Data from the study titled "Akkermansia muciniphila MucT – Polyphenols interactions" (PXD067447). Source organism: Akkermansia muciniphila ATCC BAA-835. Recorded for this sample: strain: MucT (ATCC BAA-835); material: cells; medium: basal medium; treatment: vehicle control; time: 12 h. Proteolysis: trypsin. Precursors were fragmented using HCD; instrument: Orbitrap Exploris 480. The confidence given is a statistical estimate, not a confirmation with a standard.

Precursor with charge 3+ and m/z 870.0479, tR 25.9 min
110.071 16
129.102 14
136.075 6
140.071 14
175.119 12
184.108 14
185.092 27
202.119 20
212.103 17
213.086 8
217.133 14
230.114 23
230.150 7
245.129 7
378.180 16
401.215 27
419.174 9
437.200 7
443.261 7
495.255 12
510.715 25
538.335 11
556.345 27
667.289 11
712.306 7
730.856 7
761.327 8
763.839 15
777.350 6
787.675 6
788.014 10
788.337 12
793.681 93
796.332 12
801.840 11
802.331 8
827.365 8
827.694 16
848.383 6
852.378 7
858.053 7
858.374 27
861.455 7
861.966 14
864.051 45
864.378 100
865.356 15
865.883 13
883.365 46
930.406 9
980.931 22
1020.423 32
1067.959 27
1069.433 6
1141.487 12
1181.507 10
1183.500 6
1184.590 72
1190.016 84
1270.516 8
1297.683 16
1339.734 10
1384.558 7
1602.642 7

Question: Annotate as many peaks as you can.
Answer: 175.119: y1 +R; 437.200: y3 +MM; 667.289: y5 +TE; 796.332: y6 +E; 883.365: y7 +S; 1020.423: y8 +H; 510.715: y8(2+); 1270.516: y10 +SY; 1384.558: y11 +N; 801.840: y13(2+) +AF; 865.883: y14(2+) +K; 930.406: y15(2+) +E; 980.931: y16(2+) +T; 1067.959: y17(2+) +C(pam); 1141.487: y18(2+) +F; 761.327: y18(3+); 1190.016: y19(2+) +P; 793.681: y19(3+); 827.365: y20(3+) +T; 230.114: b2 +QT; 865.356: y7-18; 1181.507: y19-17(2+); 212.103: b2-18; 213.086: b2-17; 202.119: a2; 864.051: parent-18(3+); 864.378: parent-17(3+); 217.133: int. PF-28; 245.129: int. PF; 419.174: int. PFC(pam); 110.071: imm(H); 136.075: imm(Y); 827.694: y20(3+) M+1

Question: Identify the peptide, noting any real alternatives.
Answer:
1) QTPFC(pam)TEKAFNSYHSETEMMR (90%)